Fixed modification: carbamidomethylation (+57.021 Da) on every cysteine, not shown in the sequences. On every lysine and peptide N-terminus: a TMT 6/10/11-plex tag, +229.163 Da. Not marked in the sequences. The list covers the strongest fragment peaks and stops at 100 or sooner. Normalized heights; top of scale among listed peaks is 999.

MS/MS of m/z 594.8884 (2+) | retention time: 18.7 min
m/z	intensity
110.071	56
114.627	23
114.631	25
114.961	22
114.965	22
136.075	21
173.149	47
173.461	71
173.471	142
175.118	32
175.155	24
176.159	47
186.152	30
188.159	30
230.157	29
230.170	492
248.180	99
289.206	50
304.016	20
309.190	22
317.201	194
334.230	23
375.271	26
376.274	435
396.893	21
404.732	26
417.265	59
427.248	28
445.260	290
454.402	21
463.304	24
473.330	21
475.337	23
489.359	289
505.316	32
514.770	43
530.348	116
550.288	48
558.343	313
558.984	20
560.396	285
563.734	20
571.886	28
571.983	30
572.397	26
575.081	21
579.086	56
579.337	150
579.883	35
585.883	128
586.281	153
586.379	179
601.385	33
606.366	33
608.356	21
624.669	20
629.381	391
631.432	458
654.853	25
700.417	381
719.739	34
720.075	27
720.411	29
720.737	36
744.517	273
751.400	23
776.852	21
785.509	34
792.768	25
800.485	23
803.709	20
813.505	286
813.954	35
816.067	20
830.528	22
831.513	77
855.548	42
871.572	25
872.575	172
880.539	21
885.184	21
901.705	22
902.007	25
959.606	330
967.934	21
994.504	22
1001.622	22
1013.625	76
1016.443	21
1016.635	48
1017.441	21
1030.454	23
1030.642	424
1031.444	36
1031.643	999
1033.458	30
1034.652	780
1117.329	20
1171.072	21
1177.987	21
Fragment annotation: tag ion 230.17, y4 631.43, y1 376.27, b4 629.38, b5 700.42, b3 558.34, b2 445.26, y2 489.36, b6 813.51, y3 560.40, y5 744.52, b1 317.20, p-NH3^2+ 586.38, y6 872.58, p-H2O^2+ 585.88, a3 530.35, a2 417.27, a1 289.21, y6-NH3 855.55, a6 785.51, a4 601.39, b2-H2O 427.25
Candidates:
* SQLAALK (very strong, 99%)
Modified residues: only the fixed ones
Formula: C48[13C]8H99N11[15N]2O14
Monoisotopic mass: 1187.7644 Da
Explained intensity: 49%
Cleavages seen: 6 of 6
Protein match: Copper homeostasis protein cutC homolog (CTHT_0064910, G0SG37)

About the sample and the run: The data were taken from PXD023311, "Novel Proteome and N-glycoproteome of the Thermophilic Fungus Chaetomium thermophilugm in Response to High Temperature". The origin of the sample is Thermochaetoides thermophila. Experimental condition: strain: CGMCC 3.17990; material: mycelium; medium: CCM medium; time: 3 days growth; temperature: 30, 50 and 55 °C mixed in one TMT set; fraction: 3. Proteolysis was carried out with trypsin. The measurements used Q Exactive Plus as the mass spectrometer and HCD for fragmentation.